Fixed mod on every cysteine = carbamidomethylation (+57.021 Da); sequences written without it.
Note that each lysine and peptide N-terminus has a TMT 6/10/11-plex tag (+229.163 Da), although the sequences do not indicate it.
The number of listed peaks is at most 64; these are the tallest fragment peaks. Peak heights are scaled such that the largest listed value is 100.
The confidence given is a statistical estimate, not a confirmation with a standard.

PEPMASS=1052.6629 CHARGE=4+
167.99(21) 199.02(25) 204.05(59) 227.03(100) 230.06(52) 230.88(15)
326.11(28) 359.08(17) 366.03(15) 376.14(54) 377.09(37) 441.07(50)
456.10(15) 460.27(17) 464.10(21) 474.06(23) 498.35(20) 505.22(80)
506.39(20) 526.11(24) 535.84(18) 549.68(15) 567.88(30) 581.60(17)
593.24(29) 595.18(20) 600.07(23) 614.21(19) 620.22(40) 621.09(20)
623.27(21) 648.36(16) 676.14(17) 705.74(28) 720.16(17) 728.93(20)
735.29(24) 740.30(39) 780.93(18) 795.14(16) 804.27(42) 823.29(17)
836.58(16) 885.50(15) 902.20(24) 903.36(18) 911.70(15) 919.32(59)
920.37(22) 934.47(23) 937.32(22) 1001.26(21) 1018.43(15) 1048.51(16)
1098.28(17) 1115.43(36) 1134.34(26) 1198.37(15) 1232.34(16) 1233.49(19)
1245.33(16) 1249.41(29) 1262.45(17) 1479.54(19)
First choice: FSEM[+15.9949]M[+15.9949]NNM[+15.9949]GGDEDVDLPEVDGADDDSQDS[+79.9663]DDEK
Conf.: 90%
Also possible: FSEM[+15.9949]M[+15.9949]NNM[+15.9949]GGDEDVDLPEVDGADDDS[+79.9663]QDSDDEK, probability 10%
The doubt is over which residue is modified.
Modifications: oxidation on M4, oxidation on M5, oxidation on M8 and phosphorylation on S29; Elemental formula: C158[13C]8H254N39[15N]2O78PS3; Calculated mass: 4206.6278 Da; Precursor mass error: -1.3 ppm; Explained intensity: 42%; Bond coverage: 12 of 32; Protein's organism: Homo sapiens
Labelled peaks for the leading candidate: 376.14 (y1), 505.22 (y2), 620.22 (y3), 735.29 (y4), 902.20 (y5), 1232.34 (y8), 464.10 (b2), 593.24 (b3), 740.30 (b4), 1001.26 (b6), 1115.43 (b7), 1262.45 (b8), 804.27 (y5-H3PO4), 919.32 (y6-H3PO4), 460.27 (y6-H3PO4 2+), 1134.34 (y8-H3PO4), 567.88 (y8-H3PO4 2+), 1249.41 (y9-H3PO4), 1479.54 (y11-H3PO4), 1098.28 (b7-NH3), 506.39 (y2 isotope), 621.09 (y3 isotope), 920.37 (y6-H3PO4 isotope)

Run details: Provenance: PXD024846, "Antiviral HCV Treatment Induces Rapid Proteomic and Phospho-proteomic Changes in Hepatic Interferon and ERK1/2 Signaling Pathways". Sample from Homo sapiens. Sample conditions: material: liver biopsy; clinical group: chronic hepatitis C virus infection; treatment: before and after direct-acting antiviral therapy mixed in TMT plex. For these measurements the instrument was Orbitrap Fusion. Fragment masses are of low resolution, good to about 0.5 m/z.